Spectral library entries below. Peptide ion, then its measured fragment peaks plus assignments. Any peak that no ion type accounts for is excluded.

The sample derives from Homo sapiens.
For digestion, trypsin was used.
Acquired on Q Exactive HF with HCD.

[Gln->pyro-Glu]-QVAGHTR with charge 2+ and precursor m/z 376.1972
129.066	7 internal AG
158.093	25 y1-NH3+
167.093	8 internal GH-CO
175.120	100 y1+
183.114	48 a2+
195.090	16 internal GH
226.622	9 y4-H2O++
235.628	24 y4++
259.140	10 y2-NH3+
262.140	6 y5-H2O++
271.148	12 y5++
276.168	36 y2+
282.146	6 b3+
413.228	14 y3+
448.233	6 a5+
470.250	38 y4+
476.226	5 b5+
524.261	6 y5-NH3+
541.286	43 y5+
Chance of being right: 99%

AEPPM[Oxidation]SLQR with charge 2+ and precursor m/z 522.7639
158.092	19 y1-NH3+
173.092	58 a2+
175.119	100 y1+
201.086	20 b2+
286.150	11 y2-NH3+
342.195	55 y6-CH4SO++
374.195	57 y6++
390.722	76 y7-CH4SO++
416.261	18 y3+
422.720	60 y7++
503.294	36 y4+
586.332	36 y5-CH4SO+
650.329	13 y5+
683.384	88 y6-CH4SO+
747.382	33 y6+
780.437	46 y7-CH4SO+
844.441	20 y7+
Chance of being right: 99%